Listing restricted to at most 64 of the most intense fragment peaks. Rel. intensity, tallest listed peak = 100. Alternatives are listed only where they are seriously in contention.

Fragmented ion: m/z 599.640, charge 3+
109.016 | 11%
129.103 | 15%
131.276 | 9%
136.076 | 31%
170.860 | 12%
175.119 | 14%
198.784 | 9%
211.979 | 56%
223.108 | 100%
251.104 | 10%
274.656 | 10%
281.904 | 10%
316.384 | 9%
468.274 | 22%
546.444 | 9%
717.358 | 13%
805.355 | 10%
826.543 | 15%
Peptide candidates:
  SYLSDVHAEVIDHRR | 0.90
Mods: none
Elemental formula: C77H121N25O25
Matched intensity: 52%
Bonds covered: 4 of 14
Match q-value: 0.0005
Protein match: 5-amino-6-(5-phospho-D-ribitylamino)uracil phosphatase YitU (yitU, P70947)
Residues: 166-180
Measured neutral mass: 1795.898 Da
Residues whose order the peaks leave open: S1-Y2, S4-D12, H13-R14
Fragment ions: 136.076 [Y immonium] | 175.119 [y1] | 223.108 [a2] | 251.104 [b2] | 468.274 [y3] | 717.358 [y12^2+]

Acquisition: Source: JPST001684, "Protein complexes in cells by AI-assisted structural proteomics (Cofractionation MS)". Sample origin: Bacillus subtilis subsp. subtilis str. 168. Conditions of this sample: strain: 168. The enzyme used for digestion was trypsin. Instrument | Q Exactive.